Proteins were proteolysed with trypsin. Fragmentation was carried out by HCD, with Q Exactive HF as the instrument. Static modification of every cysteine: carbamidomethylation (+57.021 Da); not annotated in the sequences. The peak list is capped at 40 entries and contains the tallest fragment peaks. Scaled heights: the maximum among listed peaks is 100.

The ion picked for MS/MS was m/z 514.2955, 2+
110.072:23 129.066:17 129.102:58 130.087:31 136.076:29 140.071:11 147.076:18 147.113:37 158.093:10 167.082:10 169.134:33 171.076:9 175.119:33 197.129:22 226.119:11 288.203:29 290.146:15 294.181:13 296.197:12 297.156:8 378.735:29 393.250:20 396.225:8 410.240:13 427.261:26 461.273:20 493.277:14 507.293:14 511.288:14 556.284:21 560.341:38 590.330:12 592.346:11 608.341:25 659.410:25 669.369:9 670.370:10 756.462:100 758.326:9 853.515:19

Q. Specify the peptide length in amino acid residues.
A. Length: 10 residues.

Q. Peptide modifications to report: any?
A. None.

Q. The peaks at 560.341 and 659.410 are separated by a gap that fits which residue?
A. The spacing comes out at 99.069. That corresponds to valine (V), residue mass 99.068.

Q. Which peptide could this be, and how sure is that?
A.
* SSPPVVNTVK - high

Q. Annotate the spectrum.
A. 756.462 -> y_7; 129.102 -> y_1-18; 560.341 -> y_5; 147.113 -> y_1; 130.087 -> y_1-17; 378.735 -> y_7^2; 427.261 -> y_8^2; 659.410 -> y_6; 608.341 -> int(PPVVNT); 393.250 -> int(PPVV); 461.273 -> y_4; 853.515 -> y_8; 147.076 -> a_2; 507.293 -> int(PPVVN); 511.288 -> int(PVVNT); 294.181 -> int(PPV); 410.240 -> int(PVVN); 296.197 -> int(PVV)

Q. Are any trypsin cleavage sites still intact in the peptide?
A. Zero missed sites.

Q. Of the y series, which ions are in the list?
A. y1, y4, y5, y6, y7 and y8.

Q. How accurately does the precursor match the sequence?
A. The calculated m/z is 514.2928, so the error is +5.3 ppm.